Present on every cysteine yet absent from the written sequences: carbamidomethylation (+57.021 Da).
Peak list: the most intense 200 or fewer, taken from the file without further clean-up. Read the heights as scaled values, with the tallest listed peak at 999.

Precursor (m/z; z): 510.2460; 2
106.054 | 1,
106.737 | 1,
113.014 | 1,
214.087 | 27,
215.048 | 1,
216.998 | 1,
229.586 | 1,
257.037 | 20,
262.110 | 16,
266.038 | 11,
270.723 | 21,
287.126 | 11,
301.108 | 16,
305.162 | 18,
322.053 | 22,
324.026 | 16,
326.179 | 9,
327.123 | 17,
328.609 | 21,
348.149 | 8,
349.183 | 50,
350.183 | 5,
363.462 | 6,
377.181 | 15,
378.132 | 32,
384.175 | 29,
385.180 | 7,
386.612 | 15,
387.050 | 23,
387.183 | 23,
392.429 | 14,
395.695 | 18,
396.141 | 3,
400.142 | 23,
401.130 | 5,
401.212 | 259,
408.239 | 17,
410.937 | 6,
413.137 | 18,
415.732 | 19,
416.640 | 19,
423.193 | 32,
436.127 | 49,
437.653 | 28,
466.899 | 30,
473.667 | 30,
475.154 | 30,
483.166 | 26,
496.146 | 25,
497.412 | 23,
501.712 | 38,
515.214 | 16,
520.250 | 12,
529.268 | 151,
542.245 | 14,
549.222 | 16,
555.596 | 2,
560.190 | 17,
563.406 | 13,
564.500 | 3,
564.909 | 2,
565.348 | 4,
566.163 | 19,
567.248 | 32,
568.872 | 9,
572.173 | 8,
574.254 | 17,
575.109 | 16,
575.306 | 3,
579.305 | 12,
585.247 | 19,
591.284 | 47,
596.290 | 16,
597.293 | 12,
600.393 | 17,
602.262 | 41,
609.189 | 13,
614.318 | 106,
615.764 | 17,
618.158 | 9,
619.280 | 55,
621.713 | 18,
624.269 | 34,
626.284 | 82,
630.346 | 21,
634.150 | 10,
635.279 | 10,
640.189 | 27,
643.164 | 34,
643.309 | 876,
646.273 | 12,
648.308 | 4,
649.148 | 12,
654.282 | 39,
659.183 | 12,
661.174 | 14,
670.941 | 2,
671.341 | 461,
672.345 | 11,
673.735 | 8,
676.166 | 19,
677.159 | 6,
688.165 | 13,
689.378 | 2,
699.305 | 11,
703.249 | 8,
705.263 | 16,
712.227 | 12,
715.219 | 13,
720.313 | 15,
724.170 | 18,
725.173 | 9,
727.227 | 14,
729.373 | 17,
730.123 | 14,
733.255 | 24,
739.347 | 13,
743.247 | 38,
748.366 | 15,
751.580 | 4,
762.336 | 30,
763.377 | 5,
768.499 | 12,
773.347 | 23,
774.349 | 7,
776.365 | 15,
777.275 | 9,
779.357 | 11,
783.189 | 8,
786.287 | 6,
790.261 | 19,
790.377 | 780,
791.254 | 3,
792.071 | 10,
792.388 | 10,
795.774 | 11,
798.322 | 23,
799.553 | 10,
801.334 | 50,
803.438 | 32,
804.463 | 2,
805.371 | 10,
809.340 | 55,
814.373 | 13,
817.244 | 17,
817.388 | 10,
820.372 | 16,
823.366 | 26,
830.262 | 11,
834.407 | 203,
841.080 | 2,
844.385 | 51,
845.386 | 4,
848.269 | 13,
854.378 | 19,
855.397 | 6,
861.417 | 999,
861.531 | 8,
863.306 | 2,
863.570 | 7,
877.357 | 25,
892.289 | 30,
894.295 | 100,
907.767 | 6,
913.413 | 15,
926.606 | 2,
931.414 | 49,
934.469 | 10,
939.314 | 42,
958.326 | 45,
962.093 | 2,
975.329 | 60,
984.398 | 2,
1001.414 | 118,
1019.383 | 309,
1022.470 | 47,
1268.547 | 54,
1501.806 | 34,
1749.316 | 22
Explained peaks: 861.417 y7; 643.309 y5; 790.377 y6; 401.212 y3; 529.268 y4; 626.284 y5-NH3; 619.280 b6; 844.385 y7-NH3; 349.183 a4; 591.284 a6; 602.262 b6-NH3; 773.347 y6-NH3; 387.183 y6-NH3²⁺; 395.695 y6²⁺; 377.181 b4; 699.305 b7-NH3; 774.349 y6-NH3+i; 350.183 a4+i; 845.386 y7-NH3+i
Match: SAAFNQPER
Estimated confidence: 99%
Alternatives: none in contention
Calculated mass: 1018.4832 Da
Mass error: -5.6 ppm
Protein's organism: Periconia digitata
Precursor neutral mass: 1018.477 Da

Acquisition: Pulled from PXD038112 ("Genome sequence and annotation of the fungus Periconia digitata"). The sample derives from Periconia digitata. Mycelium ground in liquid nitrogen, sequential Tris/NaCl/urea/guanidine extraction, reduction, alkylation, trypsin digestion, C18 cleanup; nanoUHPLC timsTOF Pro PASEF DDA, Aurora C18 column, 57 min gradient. Conditions of this sample: strain: Y3 (CNCM I-4278); material: mycelium. Proteolytic enzyme: trypsin. The experiment used timsTOF Pro as its mass spectrometer.